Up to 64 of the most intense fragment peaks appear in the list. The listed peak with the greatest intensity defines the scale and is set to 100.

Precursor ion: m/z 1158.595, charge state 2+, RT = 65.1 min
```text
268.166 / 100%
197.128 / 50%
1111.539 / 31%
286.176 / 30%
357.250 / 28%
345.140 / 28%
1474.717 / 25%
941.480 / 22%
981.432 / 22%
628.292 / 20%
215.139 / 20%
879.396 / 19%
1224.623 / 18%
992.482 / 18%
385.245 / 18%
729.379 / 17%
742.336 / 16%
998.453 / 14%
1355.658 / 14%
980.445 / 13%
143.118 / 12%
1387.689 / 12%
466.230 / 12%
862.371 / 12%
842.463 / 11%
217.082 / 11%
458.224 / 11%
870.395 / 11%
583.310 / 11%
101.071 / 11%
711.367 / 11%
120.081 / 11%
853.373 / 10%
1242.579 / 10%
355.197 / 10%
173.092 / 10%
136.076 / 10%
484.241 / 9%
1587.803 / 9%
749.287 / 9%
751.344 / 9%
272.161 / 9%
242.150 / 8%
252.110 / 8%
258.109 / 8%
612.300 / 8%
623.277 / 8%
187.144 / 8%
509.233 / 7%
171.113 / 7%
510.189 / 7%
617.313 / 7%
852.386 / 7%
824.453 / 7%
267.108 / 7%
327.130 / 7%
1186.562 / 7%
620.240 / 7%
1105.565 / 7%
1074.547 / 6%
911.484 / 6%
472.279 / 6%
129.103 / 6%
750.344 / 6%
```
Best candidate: LTAVSEQLSYIIQQNHEELT
Chance of being right: 99%
Modified residues: none | Molecular formula: C101H162N26O36 | Monoisotopic mass: 2315.1645 Da | Share of listed intensity explained: 76% | Bond coverage: 13 of 19 | Termini: one end was not made by the enzyme
Peaks accounted for: 628.29 y5 | 742.34 y6 | 870.40 y7 | 998.45 y8 | 1111.54 y9 | 1224.62 y10 | 1387.69 y11 | 1474.72 y12 | 1587.80 y13 | 215.14 b2 | 286.18 b3 | 385.25 b4 | 472.28 b5 | 729.38 b7 | 842.46 b8 | 852.39 y7-H2O | 853.37 y7-NH3 | 980.45 y8-H2O | 981.43 y8-NH3 | 197.13 b2-H2O | 268.17 b3-H2O | 583.31 b6-H2O | 711.37 b7-H2O | 824.45 b8-H2O | 911.48 b9-H2O | 1074.55 b10-H2O | 187.14 a2 | 357.25 a4 | 143.12 internal-AV-CO | 171.11 internal-AV | 173.09 internal-TA | 217.08 internal-SE | 242.15 internal-QL | 252.11 internal-NH | 258.11 internal-EQ | 267.11 internal-HE | 272.16 internal-TAV | 327.13 internal-SEQ-H2O | 345.14 internal-SEQ | 458.22 internal-SEQL | 509.23 internal-HEEL | 101.07 Q immonium | 136.08 Y immonium

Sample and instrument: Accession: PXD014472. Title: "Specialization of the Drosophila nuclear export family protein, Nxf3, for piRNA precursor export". The specimen is from Drosophila melanogaster. Sample details: strain: w1118; material: ovary; genotype: wild type (control); time: 3-5 days old; treatment: Nxf3 immunoprecipitation; extract: anti-Nxf3 immunoprecipitate, on-bead trypsin digest. Digestion was done with trypsin. Fragmentation was carried out by HCD, with Q Exactive HF as the instrument.